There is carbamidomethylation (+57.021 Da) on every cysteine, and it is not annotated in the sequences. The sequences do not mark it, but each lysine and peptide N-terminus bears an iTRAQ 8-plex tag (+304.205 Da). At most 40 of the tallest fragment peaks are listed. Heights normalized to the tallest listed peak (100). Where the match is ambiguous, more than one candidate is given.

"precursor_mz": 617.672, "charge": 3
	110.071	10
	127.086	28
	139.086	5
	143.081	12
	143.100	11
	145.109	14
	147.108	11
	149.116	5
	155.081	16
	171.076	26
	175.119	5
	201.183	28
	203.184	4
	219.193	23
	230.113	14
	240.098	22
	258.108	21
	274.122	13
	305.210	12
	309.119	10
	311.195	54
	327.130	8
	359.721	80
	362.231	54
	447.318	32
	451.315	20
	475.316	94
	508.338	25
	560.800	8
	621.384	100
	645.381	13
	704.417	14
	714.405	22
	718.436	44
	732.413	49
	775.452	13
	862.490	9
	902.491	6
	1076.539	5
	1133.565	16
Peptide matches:
* GLP[Oxidation]GSP[Oxidation]GSSGPP[Oxidation]GK	0.75
Neutral mass: 1849.994 Da
Peak assignments:
	110.071	10 "unassigned"
	127.086	28 "GP-CO internal"
	139.086	5 "unassigned"
	143.081	12 "P[Oxidation]G-CO internal"
	143.100	11 "unassigned"
	145.109	14 "unassigned"
	147.108	11 "unassigned"
	149.116	5 "unassigned"
	155.081	16 "GP internal"
	171.076	26 "P[Oxidation]G internal"
	175.119	5 "unassigned"
	201.183	28 "unassigned"
	203.184	4 "unassigned"
	219.193	23 "unassigned"
	230.113	14 "unassigned"
	240.098	22 "P[Oxidation]GS-H2O internal"
	258.108	21 "P[Oxidation]GS internal"
	274.122	13 "unassigned"
	305.210	12 "cleaved tag"
	309.119	10 "unassigned"
	311.195	54 "y3²⁺"
	327.130	8 "unassigned"
	359.721	80 "y4²⁺"
	362.231	54 "b1"
	447.318	32 "a2"
	451.315	20 "y1"
	475.316	94 "b2"
	508.338	25 "y2"
	560.800	8 "unassigned"
	621.384	100 "y3"
	645.381	13 "b4"
	704.417	14 "a5"
	714.405	22 "b5-H2O"
	718.436	44 "y4"
	732.413	49 "b5"
	775.452	13 "y5"
	862.490	9 "y6"
	902.491	6 "b7"
	1076.539	5 "b9"
	1133.565	16 "b10"

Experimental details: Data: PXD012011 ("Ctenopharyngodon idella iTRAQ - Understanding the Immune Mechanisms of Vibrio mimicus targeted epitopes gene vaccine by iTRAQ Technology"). The sample was sourced from Ctenopharyngodon idella. The protease here was trypsin. Run on Q Exactive.